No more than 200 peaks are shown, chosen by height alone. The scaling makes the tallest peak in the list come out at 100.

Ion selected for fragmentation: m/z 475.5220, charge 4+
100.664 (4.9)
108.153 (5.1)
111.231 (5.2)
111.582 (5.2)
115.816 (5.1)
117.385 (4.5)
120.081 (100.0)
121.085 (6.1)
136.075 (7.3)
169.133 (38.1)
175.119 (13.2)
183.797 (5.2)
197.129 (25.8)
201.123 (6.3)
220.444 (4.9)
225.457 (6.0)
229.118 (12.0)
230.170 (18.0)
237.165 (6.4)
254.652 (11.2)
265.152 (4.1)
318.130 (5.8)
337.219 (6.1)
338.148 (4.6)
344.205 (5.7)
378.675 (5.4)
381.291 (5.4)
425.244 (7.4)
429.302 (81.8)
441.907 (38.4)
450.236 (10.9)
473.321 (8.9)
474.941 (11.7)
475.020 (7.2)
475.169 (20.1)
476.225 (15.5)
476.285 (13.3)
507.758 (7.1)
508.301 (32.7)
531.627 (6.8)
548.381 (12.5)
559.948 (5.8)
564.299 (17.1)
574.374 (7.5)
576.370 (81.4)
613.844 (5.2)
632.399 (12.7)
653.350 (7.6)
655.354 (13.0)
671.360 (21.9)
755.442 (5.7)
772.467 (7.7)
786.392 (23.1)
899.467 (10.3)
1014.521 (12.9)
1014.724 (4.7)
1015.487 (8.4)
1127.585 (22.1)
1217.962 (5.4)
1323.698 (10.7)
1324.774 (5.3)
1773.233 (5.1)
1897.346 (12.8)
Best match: K(tmt)AFPVLDIDYPHVR
Estimated probability: 0.98
Molecular formula: C87[13C]4H140N21[15N]O22
Monoisotopic mass: 1898.0617 Da
Cleavages seen: 10 of 13
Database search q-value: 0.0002
Taxon: Mus musculus
Observed mass: 1898.059 Da
Annotation: 120.08 is immonium F; 121.09 is immonium F 13C; 136.08 is immonium Y; 169.13 is internal PV-CO; 175.12 is y1; 197.13 is internal PV; 201.12 is internal LD-CO; 229.12 is internal LD; 230.17 is cleaved tag; 254.65 is y4++; 337.22 is b4++; 429.30 is b2; 441.91 is y11+++; 450.24 is y7++; 507.76 is y8++; 508.30 is y4; 548.38 is a3; 564.30 is y9++; 576.37 is b3; 653.35 is y11-H2O++; 671.36 is y5; 786.39 is y6; 899.47 is y7; 1127.59 is y9; 1323.70 is y11

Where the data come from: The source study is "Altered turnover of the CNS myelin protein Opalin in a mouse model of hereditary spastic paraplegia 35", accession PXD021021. organism=Mus musculus. Sample details: material: brain myelin; mixed conditions: wild type and FA2H knockout at 6, 13 and 17 months. Enzymatic digestion was performed using trypsin. Mass spectrometer used: LTQ Orbitrap Velos. The peak lists were processed by MaxQuant, which moves fragments of known charge to their 1+ m/z.